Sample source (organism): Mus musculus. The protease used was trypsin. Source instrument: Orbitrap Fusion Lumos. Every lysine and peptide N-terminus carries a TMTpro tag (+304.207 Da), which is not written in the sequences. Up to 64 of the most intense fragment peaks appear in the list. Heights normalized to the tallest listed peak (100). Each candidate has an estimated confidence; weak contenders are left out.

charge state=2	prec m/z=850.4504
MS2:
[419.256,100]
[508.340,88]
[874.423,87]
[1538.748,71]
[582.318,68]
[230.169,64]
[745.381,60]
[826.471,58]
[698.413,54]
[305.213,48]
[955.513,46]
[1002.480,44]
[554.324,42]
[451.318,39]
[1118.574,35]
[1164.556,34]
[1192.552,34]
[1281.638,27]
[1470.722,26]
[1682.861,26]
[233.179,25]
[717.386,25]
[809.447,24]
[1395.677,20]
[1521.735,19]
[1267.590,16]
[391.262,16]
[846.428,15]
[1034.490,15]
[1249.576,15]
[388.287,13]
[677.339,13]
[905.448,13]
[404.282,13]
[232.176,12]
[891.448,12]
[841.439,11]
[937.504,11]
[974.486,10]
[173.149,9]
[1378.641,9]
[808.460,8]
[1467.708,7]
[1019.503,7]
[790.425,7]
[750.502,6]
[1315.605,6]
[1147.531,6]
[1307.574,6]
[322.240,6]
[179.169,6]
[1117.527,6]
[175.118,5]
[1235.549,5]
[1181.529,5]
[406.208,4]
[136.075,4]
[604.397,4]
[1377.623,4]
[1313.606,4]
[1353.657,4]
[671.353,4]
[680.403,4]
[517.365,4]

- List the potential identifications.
  NYYEQW[Trp->Kynurenin]GK
Assignment confidence: 90%

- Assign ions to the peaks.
  - imm Y, 136.08
- intact tag, 305.21
- a1, 391.26
- b1, 419.26
- y1, 451.32
- y2, 508.34
- a2, 554.32
- b2, 582.32
- y3-18, 680.40
- y3, 698.41
- a3, 717.39
- b3, 745.38
- y4-18, 808.46
- y4-17, 809.45
- y4, 826.47
- prec-18^2, 841.44
- a4, 846.43
- b4, 874.42
- y5-18, 937.50
- y5, 955.51
- a5, 974.49
- b5, 1002.48
- y6, 1118.57
- a6, 1164.56
- b6, 1192.55
- b7, 1249.58
- y7, 1281.64

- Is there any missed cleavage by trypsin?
  No site was missed.

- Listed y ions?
  y1, y2, y3, y4, y5, y6 and y7.

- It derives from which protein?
  Heterogeneous nuclear ribonucleoproteins A2/B1 (Hnrnpa2b1, O88569), residues 39 to 46.

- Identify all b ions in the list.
  b1, b2, b3, b4, b5, b6 and b7.